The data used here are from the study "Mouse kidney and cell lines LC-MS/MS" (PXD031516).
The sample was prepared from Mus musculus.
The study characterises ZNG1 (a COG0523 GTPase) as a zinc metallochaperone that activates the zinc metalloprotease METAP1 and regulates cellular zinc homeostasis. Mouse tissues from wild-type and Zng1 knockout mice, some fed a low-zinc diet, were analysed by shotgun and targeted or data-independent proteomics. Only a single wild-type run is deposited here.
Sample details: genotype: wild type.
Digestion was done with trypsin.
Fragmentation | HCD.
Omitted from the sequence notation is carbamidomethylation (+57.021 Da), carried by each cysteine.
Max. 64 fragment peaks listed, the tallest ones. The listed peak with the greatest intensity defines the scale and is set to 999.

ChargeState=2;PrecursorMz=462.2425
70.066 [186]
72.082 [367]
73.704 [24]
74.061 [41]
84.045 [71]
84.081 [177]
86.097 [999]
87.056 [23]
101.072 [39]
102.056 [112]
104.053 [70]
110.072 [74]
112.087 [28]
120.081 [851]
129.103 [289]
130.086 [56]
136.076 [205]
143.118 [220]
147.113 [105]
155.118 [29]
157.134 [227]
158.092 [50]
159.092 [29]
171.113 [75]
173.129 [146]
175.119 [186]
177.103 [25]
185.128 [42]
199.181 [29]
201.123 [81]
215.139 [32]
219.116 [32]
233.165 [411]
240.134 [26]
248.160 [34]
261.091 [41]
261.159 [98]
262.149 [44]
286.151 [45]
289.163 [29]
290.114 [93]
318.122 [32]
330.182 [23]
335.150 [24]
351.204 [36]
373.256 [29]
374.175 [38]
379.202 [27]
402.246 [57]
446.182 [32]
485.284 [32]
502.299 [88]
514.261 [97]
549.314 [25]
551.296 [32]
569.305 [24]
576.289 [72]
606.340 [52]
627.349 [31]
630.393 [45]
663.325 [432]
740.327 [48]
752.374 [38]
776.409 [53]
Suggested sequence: FLSIQCR
Est. probability: 0.99
Mods: only the fixed ones
Chemical formula: C40H66N12O11S
Precursor mass error: +1.1 ppm
Intensity explained: 51%
Cleavages seen: 5 of 6
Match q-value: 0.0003
Source protein: 3'-5' exoribonuclease 1 (Eri1, Q7TMF2)
Protein positions: 234-240
Taxon: Mus musculus
Measured neutral mass: 922.470 Da
Labelled peaks: 175.119 is y1, 335.150 is y2, 576.289 is y4, 663.325 is y5, 776.409 is y6, 261.159 is b2, 158.092 is y1-NH3, 318.122 is y2-NH3, 446.182 is y3-NH3, 330.182 is b3-H2O, 233.165 is a2, 173.129 is int. LS-CO, 201.123 is int. LS, 84.045 is Imm-Q-NH3, 86.097 is Imm-L/I, 101.072 is Imm-Q, 112.087 is Imm-R-NH3, 120.081 is Imm-F
Apparently also in the isolation window: RIEDLEKEVVR (3+), giving 373.256 is y3, 502.299 is y4, 514.261 is b4, 627.349 is b5, 630.393 is y5